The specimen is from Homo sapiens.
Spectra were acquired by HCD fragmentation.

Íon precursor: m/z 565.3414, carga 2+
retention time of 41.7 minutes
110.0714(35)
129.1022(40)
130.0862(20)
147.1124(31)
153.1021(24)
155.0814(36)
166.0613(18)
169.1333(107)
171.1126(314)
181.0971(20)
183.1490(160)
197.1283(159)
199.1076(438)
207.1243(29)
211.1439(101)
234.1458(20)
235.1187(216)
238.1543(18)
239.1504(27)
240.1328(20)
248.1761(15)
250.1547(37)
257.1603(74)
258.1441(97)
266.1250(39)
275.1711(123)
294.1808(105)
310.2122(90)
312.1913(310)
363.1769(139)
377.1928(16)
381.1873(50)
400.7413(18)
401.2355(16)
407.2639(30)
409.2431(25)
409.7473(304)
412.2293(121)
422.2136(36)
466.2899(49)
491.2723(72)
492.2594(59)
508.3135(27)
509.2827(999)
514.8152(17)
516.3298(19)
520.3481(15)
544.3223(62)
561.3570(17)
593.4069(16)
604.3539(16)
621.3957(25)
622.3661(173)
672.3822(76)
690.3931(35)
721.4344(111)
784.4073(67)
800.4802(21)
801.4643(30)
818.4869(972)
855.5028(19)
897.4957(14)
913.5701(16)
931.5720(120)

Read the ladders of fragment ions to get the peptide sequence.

The precursor, m/z 565.3414 with charge state 2+, has neutral mass 1128.668 Da.

Series: y; read from: C-terminus; start: water plus a proton (19.018):
y1 147.1124: +128.0946 = K
y2 275.1711: +128.0587 = Q
y3 412.2293: +137.0582 = H
y4 509.2827: +97.0534 = P
y5 622.3661: +113.0834 = L/I
y6 721.4344: +99.0683 = V
y7 818.4869: +97.0525 = P
y8 931.5720: +113.0851 = L/I
How far from the last y ion to MH+? 198.10 = a gap that could be P + T

b ions read from the N-terminal end; the starting point is a proton (1.007):
b2 199.1076: +198.1003 = a gap that could be P + T
b3 312.1913: +113.0837 = L/I
b4 409.2431: +97.0518 = P
b5 508.3135: +99.0704 = V
b6 621.3957: +113.0822 = L/I
b8 855.5028: +234.1071 = a gap that could be A + Y, or F + S, or H + P
MH+ - H2O - last b ion: 256.16 = a gap that could be K + Q

Result: [198.1003]LPVLPHQK, incomplete where a mass is shown. Mass does not tell L from I, so L stands for either.

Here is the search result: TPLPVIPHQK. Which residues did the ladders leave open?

The gap of 198.1003 is TP, calculated 198.100.
Total: 1128.666 Da calculated, 1128.668 Da from the precursor.

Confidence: 99%
Annotation: {"110.07": "immonium H", "129.10": "y1-H2O", "130.09": "y1-NH3", "147.11": "y1", "169.13": "internal PV-CO", "171.11": "a2", "181.10": "b2-H2O", "183.15": "internal PL-CO", "197.13": "internal PV", "199.11": "b2", "207.12": "internal PH-CO", "211.14": "internal PL", "235.12": "internal PH", "257.16": "y2-H2O", "258.14": "y2-NH3", "266.13": "internal HQ", "275.17": "y2", "294.18": "b3-H2O", "310.21": "internal LPV", "312.19": "b3", "363.18": "internal PHQ", "401.24": "y7-NH3++", "407.26": "internal PLPV", "409.24": "b4", "409.75": "y7++", "412.23": "y3", "466.29": "y8++", "491.27": "y4-H2O", "492.26": "y4-NH3", "508.31": "b5", "509.28": "y4", "514.82": "y9++", "520.35": "internal PLPVI", "544.32": "internal PVIPH", "621.40": "b6", "622.37": "y5", "672.38": "internal PVIPHQ", "721.43": "y6", "801.46": "y7-NH3", "818.49": "y7", "855.50": "b8", "931.57": "y8"}